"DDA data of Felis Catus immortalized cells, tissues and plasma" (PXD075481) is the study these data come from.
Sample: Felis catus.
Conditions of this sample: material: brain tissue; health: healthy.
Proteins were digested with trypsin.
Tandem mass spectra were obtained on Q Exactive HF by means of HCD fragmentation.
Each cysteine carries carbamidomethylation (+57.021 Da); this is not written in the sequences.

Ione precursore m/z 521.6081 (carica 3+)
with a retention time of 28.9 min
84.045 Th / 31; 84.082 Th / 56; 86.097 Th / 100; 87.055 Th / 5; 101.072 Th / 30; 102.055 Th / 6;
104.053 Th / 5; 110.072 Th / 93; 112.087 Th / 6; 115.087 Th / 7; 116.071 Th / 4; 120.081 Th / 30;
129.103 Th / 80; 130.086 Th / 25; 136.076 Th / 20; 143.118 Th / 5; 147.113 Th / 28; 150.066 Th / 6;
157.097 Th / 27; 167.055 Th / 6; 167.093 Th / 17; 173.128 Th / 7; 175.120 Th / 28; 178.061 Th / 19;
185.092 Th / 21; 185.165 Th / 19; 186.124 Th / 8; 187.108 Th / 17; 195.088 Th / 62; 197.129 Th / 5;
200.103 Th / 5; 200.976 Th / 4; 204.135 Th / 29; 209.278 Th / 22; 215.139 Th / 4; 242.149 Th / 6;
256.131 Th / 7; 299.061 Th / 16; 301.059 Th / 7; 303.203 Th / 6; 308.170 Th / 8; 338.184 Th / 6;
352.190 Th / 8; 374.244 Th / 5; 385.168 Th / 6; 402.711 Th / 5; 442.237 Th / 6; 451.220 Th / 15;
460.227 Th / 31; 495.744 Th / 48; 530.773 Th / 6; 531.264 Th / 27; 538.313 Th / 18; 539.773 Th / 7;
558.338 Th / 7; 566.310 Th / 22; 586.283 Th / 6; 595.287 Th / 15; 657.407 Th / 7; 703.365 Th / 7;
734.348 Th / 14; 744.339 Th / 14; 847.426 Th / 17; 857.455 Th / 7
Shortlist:
- RVYFHTDAAQAVGK (99%)
Chemical formula: C70H107N21O20; Bond coverage: 10 of 13; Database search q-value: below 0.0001; Protein match: cysteine desulfurase (NFS1, A0ABI7ZVE7); Protein positions: 226-239
Assigned peaks: 147.113 y1 +K, 204.135 y2 +G, 303.203 y3 +V, 374.244 y4 +A, 566.310 b4, 703.365 b5 +H, 352.190 b5^2, 402.711 b6^2 +T, 460.227 b7^2 +D, 495.744 b8^2 +A, 531.264 b9^2 +A, 595.287 b10^2 +Q, 129.103 y1-H2O, 130.086 y1-NH3, 186.124 y2-H2O, 187.108 y2-NH3, 120.081 b2-NH3^2, 451.220 b7-H2O^2, 586.283 b10-H2O^2, 538.313 a4, 84.045 imm(Q-NH3), 84.082 imm(K-NH3), 101.072 imm(Q), 110.072 imm(H), 112.087 imm(R-NH3), 136.076 imm(Y)